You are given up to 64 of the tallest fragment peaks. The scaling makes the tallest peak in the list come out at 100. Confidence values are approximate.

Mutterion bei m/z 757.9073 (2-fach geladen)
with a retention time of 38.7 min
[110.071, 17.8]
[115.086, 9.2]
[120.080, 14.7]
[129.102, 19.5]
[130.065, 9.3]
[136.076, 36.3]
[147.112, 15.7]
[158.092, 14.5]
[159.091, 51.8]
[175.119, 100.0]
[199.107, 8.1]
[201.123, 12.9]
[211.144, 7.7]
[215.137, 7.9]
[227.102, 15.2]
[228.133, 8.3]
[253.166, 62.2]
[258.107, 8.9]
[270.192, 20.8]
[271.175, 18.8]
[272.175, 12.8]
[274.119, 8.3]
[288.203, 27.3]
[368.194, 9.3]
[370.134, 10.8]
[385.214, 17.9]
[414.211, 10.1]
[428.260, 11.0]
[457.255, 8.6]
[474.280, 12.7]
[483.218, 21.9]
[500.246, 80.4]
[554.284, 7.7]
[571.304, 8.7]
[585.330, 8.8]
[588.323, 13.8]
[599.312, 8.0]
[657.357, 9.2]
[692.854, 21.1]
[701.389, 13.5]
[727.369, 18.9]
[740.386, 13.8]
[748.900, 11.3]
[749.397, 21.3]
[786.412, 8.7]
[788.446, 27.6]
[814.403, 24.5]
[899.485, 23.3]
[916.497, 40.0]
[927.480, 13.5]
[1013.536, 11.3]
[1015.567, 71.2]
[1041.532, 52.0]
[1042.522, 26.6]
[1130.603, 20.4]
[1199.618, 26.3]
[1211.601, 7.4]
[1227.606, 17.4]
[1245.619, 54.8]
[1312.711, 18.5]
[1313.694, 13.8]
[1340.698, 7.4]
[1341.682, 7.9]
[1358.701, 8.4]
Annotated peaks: y1 = 175.119, y2 = 288.203, y3 = 474.280, y4 = 588.323, y6 = 788.446, y7 = 916.497, y8 = 1015.567, y9 = 1130.603, y10 = 1245.619, b2 = 270.192, b3 = 385.214, b4 = 500.246, b5 = 599.312, b6 = 727.369, b7 = 814.403, b8 = 927.480, b9 = 1041.532, b10 = 1227.606, b11 = 1340.698, y1-NH3 = 158.092, y2-NH3 = 271.175, y3-NH3 = 457.255, y4-NH3 = 571.304, y7-NH3 = 899.485, y11-NH3^2+ = 692.854, b2-NH3 = 253.166, b3-NH3 = 368.194, b4-NH3 = 483.218, a7 = 786.412, a9 = 1013.536, a10 = 1199.618, p-H2O^2+ = 748.900, p-NH3^2+ = 749.397, internal-SI = 201.123, internal-VQ = 228.133, internal-INW = 414.211, Imm-W = 159.091
Match: LRDDVQSINWLR
Match confidence: 99%
Monoisotopic mass: 1513.8001 Da; Error: -0.1 ppm; Intensity explained: 74%; Measured neutral mass: 1513.800 Da

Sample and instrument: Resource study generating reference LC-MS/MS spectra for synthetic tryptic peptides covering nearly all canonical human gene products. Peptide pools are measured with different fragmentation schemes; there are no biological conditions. Recorded for this sample: run type: standard. Fragmentation technique: HCD. Material: synthetic peptides.